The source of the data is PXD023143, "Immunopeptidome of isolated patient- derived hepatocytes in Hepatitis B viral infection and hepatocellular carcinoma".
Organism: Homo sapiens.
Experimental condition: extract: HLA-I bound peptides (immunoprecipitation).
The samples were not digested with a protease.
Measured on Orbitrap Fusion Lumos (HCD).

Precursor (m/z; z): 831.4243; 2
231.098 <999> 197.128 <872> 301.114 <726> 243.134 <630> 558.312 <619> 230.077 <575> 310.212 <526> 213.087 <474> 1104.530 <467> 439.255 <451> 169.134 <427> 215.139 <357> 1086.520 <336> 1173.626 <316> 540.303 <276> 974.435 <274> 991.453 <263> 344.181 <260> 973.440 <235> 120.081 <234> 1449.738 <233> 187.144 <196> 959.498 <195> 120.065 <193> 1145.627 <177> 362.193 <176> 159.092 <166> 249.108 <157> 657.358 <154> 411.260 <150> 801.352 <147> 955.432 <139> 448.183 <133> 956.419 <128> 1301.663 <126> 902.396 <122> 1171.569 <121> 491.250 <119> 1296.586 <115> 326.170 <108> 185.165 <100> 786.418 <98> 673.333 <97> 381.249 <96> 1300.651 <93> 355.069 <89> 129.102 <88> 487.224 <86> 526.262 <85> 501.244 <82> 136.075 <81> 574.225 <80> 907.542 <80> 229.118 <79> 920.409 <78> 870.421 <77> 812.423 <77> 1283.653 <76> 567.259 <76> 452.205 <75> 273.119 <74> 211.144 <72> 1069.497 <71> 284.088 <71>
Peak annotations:
ion	m/z
y1	120.065
imm(F)	120.081
PV-CO internal	169.134
LT-CO internal	187.144
PV internal	197.128
LP internal	211.144
LT internal	215.139
b2	230.077
y2-H2O	231.098
IE internal	243.134
y2	249.108
a3	273.119
b3-NH3	284.088
b3	301.114
LPV internal	310.212
y3-H2O	344.181
y3	362.193
ALPV internal	381.249
PVIE internal	439.255
b4	448.183
y5-H2O	540.303
y5	558.312
b9-H2O	801.352
b10-H2O	902.396
b10	920.409
b11-H2O	973.440
b11-H2O iso1	974.435
b11	991.453
b12-H2O	1086.520
b12	1104.530
b14	1300.651
b14 iso1	1301.663
Peptide matches:
1) NDAFGGGSLTALPVIET [99%]
Modifications: none; Monoisotopic mass: 1660.8308 Da; Explained intensity: 71%; Bonds covered: 9 of 16; Protein match: ATP synthase F(1) complex subunit alpha, mitochondrial (ATP5F1A, P25705); Position in protein: 356-372